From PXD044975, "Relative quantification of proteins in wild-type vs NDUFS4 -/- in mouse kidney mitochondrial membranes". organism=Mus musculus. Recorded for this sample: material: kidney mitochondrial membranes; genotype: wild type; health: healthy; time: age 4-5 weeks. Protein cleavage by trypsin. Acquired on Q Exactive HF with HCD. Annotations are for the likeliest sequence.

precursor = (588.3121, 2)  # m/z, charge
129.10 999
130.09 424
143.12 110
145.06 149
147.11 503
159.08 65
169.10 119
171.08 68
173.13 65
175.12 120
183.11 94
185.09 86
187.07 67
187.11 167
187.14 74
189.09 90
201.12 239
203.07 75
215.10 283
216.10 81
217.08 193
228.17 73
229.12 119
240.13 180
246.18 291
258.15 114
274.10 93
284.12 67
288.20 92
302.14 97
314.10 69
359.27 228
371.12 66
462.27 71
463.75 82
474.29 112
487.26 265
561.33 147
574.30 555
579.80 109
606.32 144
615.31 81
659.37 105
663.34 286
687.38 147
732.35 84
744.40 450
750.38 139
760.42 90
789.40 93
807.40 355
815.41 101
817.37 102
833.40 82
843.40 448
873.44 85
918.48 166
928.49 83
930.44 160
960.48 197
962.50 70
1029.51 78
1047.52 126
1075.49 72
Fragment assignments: {"y1 +K": 147.11, "y2 +V": 246.18, "y3 +L": 359.27, "y4 +N[Deamidated]": 474.29, "y5 +S": 561.33, "y8 +EEV": 918.48, "y9 +E": 1047.52, "b2 +KE": 258.15, "b8": 930.44, "b9 +V": 1029.51, "y1-18": 129.10, "y1-17": 130.09, "y2-18": 228.17, "b2-18": 240.13, "precursor-17(2+)": 579.80, "int VSN[Deamidated]-18": 284.12, "int VSN[Deamidated]": 302.14}
Sequence: KEEEVSN[Deamidated]LVK
Assignment confidence: 99%
PTMs: deamidation on N7; Chemical formula: C50H86N12O20; Share of listed intensity explained: 36%; Species: Mus musculus; Observed mass: 1174.610 Da